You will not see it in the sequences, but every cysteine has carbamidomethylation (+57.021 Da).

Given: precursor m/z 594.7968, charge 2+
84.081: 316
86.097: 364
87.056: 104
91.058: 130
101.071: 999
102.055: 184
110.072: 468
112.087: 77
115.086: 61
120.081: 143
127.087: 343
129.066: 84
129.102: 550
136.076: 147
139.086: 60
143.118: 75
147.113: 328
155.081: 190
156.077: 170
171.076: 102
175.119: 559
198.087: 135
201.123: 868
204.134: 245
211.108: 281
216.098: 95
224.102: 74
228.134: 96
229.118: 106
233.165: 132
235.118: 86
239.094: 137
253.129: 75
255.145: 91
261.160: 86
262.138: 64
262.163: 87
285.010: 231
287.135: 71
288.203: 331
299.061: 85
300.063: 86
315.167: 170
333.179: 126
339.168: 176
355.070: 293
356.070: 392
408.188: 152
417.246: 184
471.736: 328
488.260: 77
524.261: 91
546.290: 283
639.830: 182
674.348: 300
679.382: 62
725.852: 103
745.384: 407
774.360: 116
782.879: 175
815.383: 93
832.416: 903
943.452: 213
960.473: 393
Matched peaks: 175.119: y(1) +R, 288.203: y(2) +I, 417.246: y(3) +E, 546.290: y(4) +E, 674.348: y(5) +Q, 745.384: y(6) +A, 832.416: y(7) +S, 960.473: y(8) +Q, 229.118: b(2) +EV, 815.383: y(7)-NH3, 943.452: y(8)-NH3, 471.736: y(8)-H2O 2+, 211.108: b(2)-H2O, 339.168: b(3)-H2O, 102.055: a(1), 201.123: a(2), 198.087: int(QS-H2O), 216.098: int(QS), 228.134: int(VQ), 287.135: int(QSA), 315.167: int(VQS), 86.097: immonium L/I, 101.071: immonium Q, 112.087: immonium R-NH3
Peptide call: EVQSAQEEIR, 99%
Chemical formula: C48H81N15O20
Theoretical neutral mass: 1187.5782 Da
Backbone bonds with an ion: 8 of 9
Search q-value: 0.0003
Neutral mass: 1187.579 Da
Order not fixed by the main ion series: E1-V2

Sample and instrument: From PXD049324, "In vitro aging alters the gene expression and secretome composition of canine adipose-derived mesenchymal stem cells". The biological source of the sample is Canis lupus familiaris. Recorded for this sample: strain: adipose-derived mesenchymal stem cells; material: secretome (conditioned culture medium); health: healthy donor; medium: serum-free DMEM low glucose, 48 h; extract: TCA/deoxycholate protein precipitation, trypsin digest. The digest was prepared with trypsin. Spectrometer: Q Exactive Plus.